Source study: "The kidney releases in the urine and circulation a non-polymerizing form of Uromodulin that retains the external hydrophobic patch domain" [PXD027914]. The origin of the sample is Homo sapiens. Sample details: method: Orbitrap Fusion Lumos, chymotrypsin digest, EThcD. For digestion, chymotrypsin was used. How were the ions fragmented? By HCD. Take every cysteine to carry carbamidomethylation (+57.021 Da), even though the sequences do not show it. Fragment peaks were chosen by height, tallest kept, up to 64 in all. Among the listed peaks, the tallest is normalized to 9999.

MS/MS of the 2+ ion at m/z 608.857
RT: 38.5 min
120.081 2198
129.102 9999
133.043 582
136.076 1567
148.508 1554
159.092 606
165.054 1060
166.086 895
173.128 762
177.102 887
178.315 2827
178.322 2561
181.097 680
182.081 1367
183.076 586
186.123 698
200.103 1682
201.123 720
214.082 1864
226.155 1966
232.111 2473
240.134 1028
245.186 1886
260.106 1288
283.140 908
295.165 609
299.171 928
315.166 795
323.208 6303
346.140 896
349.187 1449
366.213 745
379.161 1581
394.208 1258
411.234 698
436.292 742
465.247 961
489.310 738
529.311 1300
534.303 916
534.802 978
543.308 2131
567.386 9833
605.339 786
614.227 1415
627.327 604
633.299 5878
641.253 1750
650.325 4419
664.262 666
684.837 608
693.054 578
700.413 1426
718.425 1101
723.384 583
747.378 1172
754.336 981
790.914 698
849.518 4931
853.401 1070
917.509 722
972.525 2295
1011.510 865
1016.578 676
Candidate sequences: {"[Gln->pyro-Glu]-QQKPGQPPKLL": "99%"}
Formula: C56H93N15O15; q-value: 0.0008; Source protein: Immunoglobulin kappa variable 4-1 (IGKV4-1, P06312); Species: Homo sapiens
Annotation:
ion	m/z
y5	567.386
int(PPK)	323.208
b6-NH3	633.299
y8	849.518
b6	650.325
b9	972.525
b10²⁺	543.308
y2	245.186
b7	747.378
b10-H2O²⁺ 13C	534.802
b4	465.247
b10-H2O²⁺	534.303
int(PGQ)	283.140
int(PGQPPK)	605.339
int(PPKL)	436.292
y9²⁺	489.310
int(QKPG)	411.234